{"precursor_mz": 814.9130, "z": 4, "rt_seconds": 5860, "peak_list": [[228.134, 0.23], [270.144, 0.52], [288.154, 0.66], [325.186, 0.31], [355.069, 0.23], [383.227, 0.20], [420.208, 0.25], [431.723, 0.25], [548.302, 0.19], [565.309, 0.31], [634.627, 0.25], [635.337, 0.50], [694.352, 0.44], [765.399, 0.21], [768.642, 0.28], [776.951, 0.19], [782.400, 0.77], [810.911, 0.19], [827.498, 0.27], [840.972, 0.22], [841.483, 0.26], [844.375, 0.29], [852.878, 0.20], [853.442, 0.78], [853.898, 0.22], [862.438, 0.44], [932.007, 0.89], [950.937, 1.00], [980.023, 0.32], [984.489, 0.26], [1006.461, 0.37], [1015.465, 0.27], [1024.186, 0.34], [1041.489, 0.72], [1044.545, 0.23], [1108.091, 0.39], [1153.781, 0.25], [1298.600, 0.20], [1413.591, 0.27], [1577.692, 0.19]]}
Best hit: SVTLESKKQLIEPVQYDEQGMAFSKSEGK
Conf.: confident, 99%
Modified residues: none; Chemical formula: C142H230N36O49S; Calculated monoisotopic mass: 3255.6333 Da; Matched intensity: 63%; Cleavages seen: 15 of 28; Protein: Small ribosomal subunit protein uS9m (MRPS9, P82933); Species: Homo sapiens
Interpreted peaks: y4 420.208, y5 548.302, y6 635.337, y7 782.400, y8 853.442, y9 984.489, y10 1041.489, y12 1298.600, y15(2+) 852.878, y17(2+) 950.937, y18(2+) 1015.465, y27(3+) 1024.186, b3 288.154, b14(2+) 776.951, b15(2+) 840.972, b17(2+) 980.023, b18(2+) 1044.545, y15-17(2+) 844.375, y18-18(2+) 1006.461, b3-18 270.144, b4-18 383.227, int VQ 228.134, int PVQ 325.186

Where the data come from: Species listed for the study: Homo sapiens and Mus musculus. The digesting enzyme was trypsin. The instrument used was Q Exactive.